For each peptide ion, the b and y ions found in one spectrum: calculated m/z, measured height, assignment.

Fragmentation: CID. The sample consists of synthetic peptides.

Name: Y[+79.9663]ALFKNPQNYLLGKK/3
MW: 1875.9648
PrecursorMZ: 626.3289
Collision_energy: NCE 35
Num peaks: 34
223.160 1 y4++
315.074 27 b2
332.229 7 y3
361.234 2 y6++
409.186 2 b6++
418.255 6 y7++
428.158 19 b3
445.313 11 y4
457.712 4 b7++
482.285 3 y8++
521.742 14 b8++
530.811 32 y9++
558.397 20 y5
575.227 21 b4
578.763 14 b9++
587.833 17 y10++
651.880 45 y11++
660.295 13 b10++
703.321 9 b5
716.837 27 b11++
721.461 16 y6
725.414 100 y12++
773.379 19 b12++
781.956 59 y13++
801.889 5 b13++
817.364 25 b6
835.504 31 y7
865.937 5 b14++
914.417 2 b7
963.562 2 y8
1042.476 5 b8
1060.615 4 y9
1156.519 4 b9
1174.658 1 y10

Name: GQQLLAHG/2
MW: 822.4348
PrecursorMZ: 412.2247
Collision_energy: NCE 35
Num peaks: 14
186.087 45 b2
199.113 8 y4++
213.098 9 y2
284.135 25 y3
314.146 20 b3
319.685 9 y6++
374.709 14 b7++
383.714 4 y7++
397.219 39 y4
427.230 19 b4
510.303 50 y5
540.314 18 b5
611.351 6 b6
638.362 100 y6

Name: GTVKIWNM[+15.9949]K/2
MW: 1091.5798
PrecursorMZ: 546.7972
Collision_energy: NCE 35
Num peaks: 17
258.145 2 b3
294.148 13 y2
386.240 17 b4
400.227 2 b7++
408.191 32 y3
418.228 47 y6++
467.763 45 y7++
473.744 6 b8++
499.324 60 b5
518.286 9 y8++
594.270 85 y4
685.403 26 b6
707.354 100 y5
799.446 11 b7
835.449 38 y6
934.518 6 y7
946.482 11 b8

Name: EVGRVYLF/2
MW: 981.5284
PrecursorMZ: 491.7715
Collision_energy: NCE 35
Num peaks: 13
166.086 91 y1
229.118 22 b2
279.170 31 y2
352.690 7 b6++
377.716 18 y6++
409.232 100 b7++
427.250 20 y7++
442.241 16 b4
541.309 22 b5
697.403 4 y5
704.373 16 b6
754.425 16 y6
817.457 78 b7